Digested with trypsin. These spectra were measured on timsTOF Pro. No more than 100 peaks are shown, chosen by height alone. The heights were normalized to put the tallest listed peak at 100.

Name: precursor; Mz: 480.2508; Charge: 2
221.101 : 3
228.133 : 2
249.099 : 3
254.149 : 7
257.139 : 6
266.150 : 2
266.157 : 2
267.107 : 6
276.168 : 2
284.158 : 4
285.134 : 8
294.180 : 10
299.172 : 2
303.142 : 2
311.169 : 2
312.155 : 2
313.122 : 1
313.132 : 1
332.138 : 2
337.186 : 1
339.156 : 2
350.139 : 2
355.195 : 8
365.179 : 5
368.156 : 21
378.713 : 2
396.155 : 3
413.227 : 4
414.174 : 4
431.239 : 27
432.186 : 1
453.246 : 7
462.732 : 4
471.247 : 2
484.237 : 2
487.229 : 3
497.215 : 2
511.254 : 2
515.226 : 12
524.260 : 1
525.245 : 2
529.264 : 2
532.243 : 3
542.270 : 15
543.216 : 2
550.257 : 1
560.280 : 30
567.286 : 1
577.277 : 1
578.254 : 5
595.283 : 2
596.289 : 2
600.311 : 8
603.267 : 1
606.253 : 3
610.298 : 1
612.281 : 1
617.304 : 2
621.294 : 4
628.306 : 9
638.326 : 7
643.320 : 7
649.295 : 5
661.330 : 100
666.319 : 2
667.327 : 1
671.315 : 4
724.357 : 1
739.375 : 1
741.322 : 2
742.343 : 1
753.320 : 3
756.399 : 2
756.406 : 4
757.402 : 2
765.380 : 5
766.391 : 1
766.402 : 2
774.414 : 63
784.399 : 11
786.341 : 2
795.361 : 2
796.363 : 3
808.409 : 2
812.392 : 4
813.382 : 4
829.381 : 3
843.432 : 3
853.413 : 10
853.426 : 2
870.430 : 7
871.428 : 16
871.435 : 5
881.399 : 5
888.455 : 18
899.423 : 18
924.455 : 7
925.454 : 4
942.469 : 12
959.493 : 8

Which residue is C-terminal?
Lysine, written K.

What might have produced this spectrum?
  ANLTEHFK, probability 0.99

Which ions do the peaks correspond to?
[(294.180, "y2"), (431.239, "y3"), (560.280, "y4"), (661.330, "y5"), (774.414, "y6"), (888.455, "y7"), (299.172, "b3"), (529.264, "b5"), (666.319, "b6"), (813.382, "b7"), (276.168, "y2-H2O"), (413.227, "y3-H2O"), (542.270, "y4-H2O"), (643.320, "y5-H2O"), (756.406, "y6-H2O"), (871.428, "y7-NH3"), (511.254, "b5-H2O"), (649.295, "b6-NH3"), (796.363, "b7-NH3"), (638.326, "a6"), (471.247, "precursor-H2O^2"), (959.493, "precursor"), (228.133, "NL internal"), (249.099, "EH-H2O internal"), (257.139, "HF-CO internal"), (267.107, "EH internal"), (285.134, "HF internal"), (368.156, "TEH internal"), (414.174, "EHF internal"), (515.226, "TEHF internal"), (667.327, "b6 13C")]

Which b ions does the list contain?
b3, b5, b6 and b7.

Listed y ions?
y2, y3, y4, y5, y6 and y7.

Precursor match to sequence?
Theoretical m/z = 480.2509, thus error = -0.2 ppm.